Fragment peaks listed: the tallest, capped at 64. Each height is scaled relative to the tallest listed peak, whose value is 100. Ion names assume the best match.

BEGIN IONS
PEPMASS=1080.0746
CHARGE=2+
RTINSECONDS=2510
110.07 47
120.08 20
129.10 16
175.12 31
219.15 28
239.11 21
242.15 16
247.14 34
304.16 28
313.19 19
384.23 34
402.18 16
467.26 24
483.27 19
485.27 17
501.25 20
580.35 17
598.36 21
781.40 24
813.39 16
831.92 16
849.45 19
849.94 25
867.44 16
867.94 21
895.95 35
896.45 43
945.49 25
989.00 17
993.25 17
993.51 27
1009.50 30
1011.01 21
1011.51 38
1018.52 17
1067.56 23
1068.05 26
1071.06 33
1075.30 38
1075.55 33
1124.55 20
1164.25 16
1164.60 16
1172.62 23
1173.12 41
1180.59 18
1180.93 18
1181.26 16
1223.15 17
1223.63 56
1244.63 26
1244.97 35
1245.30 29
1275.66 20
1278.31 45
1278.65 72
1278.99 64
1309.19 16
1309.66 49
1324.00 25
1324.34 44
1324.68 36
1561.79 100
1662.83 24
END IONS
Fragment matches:
- y(13), 1561.79
- b(5), 384.23
- prec-H2O^2+, 1071.06
- y(8), 1009.50
- y(14), 1662.83
- y(13)^2+, 781.40
- b(7), 598.36
- immonium F, 120.08
- b(4), 313.19
- b(7)-H2O, 580.35
- y(1)-H2O, 129.10
- b(3), 242.15
- y(14)^2+, 831.92
Putative IDs:
#1 ALGAALTPQIVDSLEDRFDK [0.90]
Modified residues: none
Calculated mass: 2158.1270 Da
Precursor error: +3.5 ppm
Explained intensity: 20%
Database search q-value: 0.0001
From protein: Glutamine amidotransferase class-II (Amuc_0458, B2UNI4)
Residues: 341-360
Organism: Akkermansia muciniphila
Observed mass: 2158.135 Da

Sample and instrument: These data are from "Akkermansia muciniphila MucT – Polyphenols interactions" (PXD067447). Organism of origin: Akkermansia muciniphila ATCC BAA-835. Sample conditions: strain: MucT (ATCC BAA-835); material: cells; medium: basal medium; treatment: vehicle control; time: 12 h. Digestion was done with trypsin. Spectra were recorded on Orbitrap Exploris 480 using HCD fragmentation.